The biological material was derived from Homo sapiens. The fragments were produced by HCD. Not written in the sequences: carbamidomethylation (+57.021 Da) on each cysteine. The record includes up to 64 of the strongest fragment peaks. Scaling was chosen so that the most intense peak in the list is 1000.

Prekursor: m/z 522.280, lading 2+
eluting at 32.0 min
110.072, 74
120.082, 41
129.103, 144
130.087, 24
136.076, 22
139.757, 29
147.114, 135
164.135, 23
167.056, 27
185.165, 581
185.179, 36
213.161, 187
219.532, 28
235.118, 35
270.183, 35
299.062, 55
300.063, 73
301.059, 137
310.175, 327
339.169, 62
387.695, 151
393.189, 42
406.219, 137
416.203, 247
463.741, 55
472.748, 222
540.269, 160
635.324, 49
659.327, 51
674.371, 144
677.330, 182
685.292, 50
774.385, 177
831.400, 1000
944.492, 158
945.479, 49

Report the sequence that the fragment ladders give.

The precursor, m/z 522.280 with charge state 2+, has neutral mass 1042.545 Da.

The y-ion series, read from the C-terminus, with a start of 19.018 (water plus a proton):
y1 147.114: +128.096 = K
y2 310.175: +163.061 = Y
y4 540.269: +230.094 = maybe E + T, or M + V; order not shown
y5 677.330: +137.061 = H
y6 774.385: +97.055 = P
y7 831.400: +57.015 = G
y8 944.492: +113.092 = L/I
How far from the last y ion to MH+? 99.06 = V

The b series goes from the N-terminus, and its starting value is a proton (1.007):
b2 213.161: +212.154 = maybe L/I + V; order not shown
b3 270.183: +57.022 = G

So far the sequence reads VLGPH[230.094]YK, with masses in place of the unread parts. L stands for leucine or isoleucine, which have the same mass.

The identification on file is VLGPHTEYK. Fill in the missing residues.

TE weighs 230.090, for the gap of 230.094.
Total: 1042.545 Da calculated, 1042.545 Da from the precursor.

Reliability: high
Assigned peaks: y1 +K (147.11); y2 +Y (310.18); y4 +TE (540.27); y5 +H (677.33); y5++ (339.17); y6 +P (774.39); y6++ (387.70); y7 +G (831.40); y7++ (416.20); y8 +L (944.49); y8++ (472.75); b2 +VL (213.16); b3 +G (270.18); y1-H2O (129.10); y1-NH3 (130.09); y8-H2O++ (463.74); a2 (185.17); int. PH (235.12); int. GPHT (393.19); imm. H (110.07); imm. Y (136.08)